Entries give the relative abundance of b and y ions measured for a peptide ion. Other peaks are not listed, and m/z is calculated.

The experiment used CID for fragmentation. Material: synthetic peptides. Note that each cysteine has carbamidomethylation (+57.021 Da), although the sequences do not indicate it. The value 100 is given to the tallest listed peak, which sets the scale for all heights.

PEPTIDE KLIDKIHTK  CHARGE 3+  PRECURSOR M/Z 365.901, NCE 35
147.11 6 y1
178.14 1 b3++
193.11 4 y3++
235.65 1 b4++
242.19 3 b2
248.16 8 y2
249.66 19 y4++
299.70 1 b5++
313.70 27 y5++
356.24 17 b6++
371.22 3 y6++
385.22 15 y3
424.77 15 b7++
427.76 56 y7++
470.30 14 b4
475.30 77 b8++
484.30 100 y8++
498.30 10 y4
598.39 6 b5
626.40 2 y5
711.48 1 b6
741.43 7 y6
848.54 1 b7
854.51 1 y7

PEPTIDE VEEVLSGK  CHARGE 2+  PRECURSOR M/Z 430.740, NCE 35
147.11 1 y1
204.13 2 y2
229.12 39 b2
291.17 9 y3
358.16 8 b3
381.21 1 y7++
404.25 9 y4
457.23 3 b4
503.32 12 y5
570.31 3 b5
632.36 100 y6
657.35 1 b6
714.37 1 b7
761.40 13 y7

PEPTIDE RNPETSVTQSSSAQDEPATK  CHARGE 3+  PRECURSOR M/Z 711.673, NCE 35
248.16 2 y2
249.13 1 b4++
271.15 2 b2
273.15 1 y5++
319.20 2 y3
343.17 1 b6++
368.20 2 b3
392.70 1 b7++
416.25 44 y4
430.21 2 y8++
443.22 5 b8++
473.73 7 y9++
497.25 4 b4
507.25 7 b9++
517.24 4 y10++
545.29 12 y5
550.77 17 b10++
560.76 3 y11++
594.29 6 b11++
598.29 8 b5
637.80 6 b12++
660.32 16 y6
673.32 11 b13++
675.31 14 y13++
685.33 11 b6
737.35 24 b14++
768.36 3 y15++
784.39 10 b7
788.38 15 y7
794.86 20 b15++
859.38 100 b16++
859.42 100 y8
883.41 2 y17++
885.44 3 b8
907.91 2 b17++
943.43 11 b18++
946.45 14 y9
993.95 40 b19++
1013.50 3 b9
1033.48 11 y10
1100.53 3 b10
1120.51 4 y11
1187.57 2 b11
1248.57 2 y12
1274.60 1 b12
1345.63 1 b13
1349.62 1 y13
1448.69 1 y14

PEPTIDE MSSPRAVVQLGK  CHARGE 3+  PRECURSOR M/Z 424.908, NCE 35
147.11 1 y1
159.11 1 y3++
204.13 1 y2
219.08 4 b2
223.14 1 y4++
272.68 1 y5++
280.14 1 b5++
306.11 1 b3
317.22 1 y3
322.21 1 y6++
357.73 1 y7++
365.19 1 b7++
403.16 1 b4
414.72 1 b8++
435.78 1 y8++
445.28 1 y4
478.75 1 b9++
484.31 7 y9++
527.82 42 y10++
535.29 1 b10++
544.35 2 y5
559.27 1 b5
563.81 1 b11++
571.34 100 y11++
630.30 1 b6
643.41 1 y6
714.45 1 y7
729.37 1 b7
828.44 1 b8
956.50 1 b9

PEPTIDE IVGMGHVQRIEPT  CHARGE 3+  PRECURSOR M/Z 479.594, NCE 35
213.16 13 b2
217.12 3 y2
270.18 2 b3
298.15 1 b6++
346.16 4 y3
372.21 1 y6++
401.22 2 b4
421.74 2 y7++
458.24 6 b5
490.27 1 y8++
518.78 1 y9++
546.31 12 b10++
584.30 1 y10++
595.30 29 b6
610.83 5 b11++
612.81 100 y11++
615.35 1 y5
659.36 11 b12++
662.35 22 y12++
694.37 1 b7
743.40 1 y6
822.43 1 b8
842.47 1 y7
978.53 1 b9
1036.55 1 y9

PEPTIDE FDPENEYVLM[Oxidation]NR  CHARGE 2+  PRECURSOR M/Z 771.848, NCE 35
263.10 1 b2
289.16 1 y2
360.16 1 b3
436.20 4 y3
489.20 1 b4
549.28 11 y4
603.24 1 b5
640.80 100 y10++
648.35 6 y5
698.31 2 y11++
732.28 6 b6
811.41 9 y6
895.35 3 b7
940.46 3 y7
994.42 7 b8
1054.50 4 y8
1107.50 3 b9
1183.54 1 y9
1254.53 2 b10
1280.59 2 y10
1368.58 1 b11
1395.62 1 y11

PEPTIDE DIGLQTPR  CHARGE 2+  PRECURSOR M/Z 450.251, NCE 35
175.12 1 y1
229.12 30 b2
251.14 1 y4++
272.17 7 y2
286.14 8 b3
307.68 1 y5++
336.20 4 y6++
373.22 16 y3
392.74 2 y7++
399.22 21 b4
501.28 32 y4
527.28 8 b5
614.36 5 y5
628.33 4 b6
671.38 100 y6
725.38 1 b7

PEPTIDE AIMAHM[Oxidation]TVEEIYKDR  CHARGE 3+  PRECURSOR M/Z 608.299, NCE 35
175.12 3 y1
185.13 2 b2
209.62 1 y3++
290.15 3 y2
291.16 2 y4++
316.17 4 b3
347.70 5 y5++
386.68 3 b7++
387.21 4 b4
412.22 13 y6++
418.24 6 y3
436.21 7 b8++
476.74 7 y7++
500.73 7 b9++
524.26 13 b5
526.27 6 y8++
565.25 18 b10++
581.30 40 y4
650.32 13 y10++
671.30 3 b6
694.39 7 y5
703.33 3 b12++
718.85 47 y11++
754.36 31 y12++
767.38 5 b13++
772.35 6 b7
819.88 100 y13++
823.43 7 y6
824.89 12 b14++
871.42 6 b8
876.43 3 y14++
952.47 8 y7
1000.46 9 b9
1051.54 3 y8
1129.50 5 b10
1152.59 1 y9
1242.59 1 b11
1299.62 1 y10
1405.65 1 b12
1436.68 1 y11